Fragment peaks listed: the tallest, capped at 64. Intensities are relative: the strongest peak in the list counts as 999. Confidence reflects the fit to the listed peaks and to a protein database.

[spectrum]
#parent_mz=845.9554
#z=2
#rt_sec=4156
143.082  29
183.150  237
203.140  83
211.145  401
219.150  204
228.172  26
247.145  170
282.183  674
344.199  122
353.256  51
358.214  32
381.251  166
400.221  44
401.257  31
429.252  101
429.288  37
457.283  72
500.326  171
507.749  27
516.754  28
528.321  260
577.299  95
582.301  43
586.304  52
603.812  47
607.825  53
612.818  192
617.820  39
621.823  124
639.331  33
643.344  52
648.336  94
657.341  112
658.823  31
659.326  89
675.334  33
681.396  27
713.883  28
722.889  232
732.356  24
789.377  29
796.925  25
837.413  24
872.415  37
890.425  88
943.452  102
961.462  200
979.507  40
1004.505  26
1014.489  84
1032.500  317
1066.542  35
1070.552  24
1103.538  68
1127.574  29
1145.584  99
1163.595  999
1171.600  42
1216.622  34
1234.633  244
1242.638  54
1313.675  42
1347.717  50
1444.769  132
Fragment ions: 203.140 [y2 +AL]; 979.507 [y11]; 1066.542 [y12 +S]; 1163.595 [y13 +P]; 582.301 [y13(2+)]; 1234.633 [y14 +A]; 617.820 [y14(2+)]; 1347.717 [y15 +L]; 1444.769 [y16 +P]; 722.889 [y16(2+)]; 247.145 [b2 +VF]; 344.199 [b3 +P]; 457.283 [b4 +L]; 528.321 [b5 +A]; 1145.584 [y13-H2O]; 1216.622 [y14-H2O]; 713.883 [y16-H2O(2+)]; 1242.638 [b13-NH3]; 621.823 [b13-NH3(2+)]; 219.150 [a2]; 429.288 [a4]; 500.326 [a5]; 143.082 [internal AA]; 183.150 [internal PL-CO]; 211.145 [internal PL]; 282.183 [internal PLA]; 358.214 [internal FPL]; 400.221 [internal PSSK]; 429.252 [internal FPLA]
Top candidate: VFPLAPSSKSTSGGTAAL
How sure: 0.90
Modified residues: none
Elemental formula: C75H123N19O25
Share of listed intensity explained: 67%
Observed mass: 1689.896 Da
Cleavage: one end was not made by the enzyme
Order not fixed by the main ion series: V1-F2, S8-A16, A17-L18

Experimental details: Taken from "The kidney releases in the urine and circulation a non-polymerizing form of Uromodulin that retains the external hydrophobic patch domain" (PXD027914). The sample originates from Homo sapiens. The sample: method: Orbitrap Fusion Lumos, chymotrypsin digest, EThcD. The protease here was chymotrypsin. Fragmentation was done with HCD.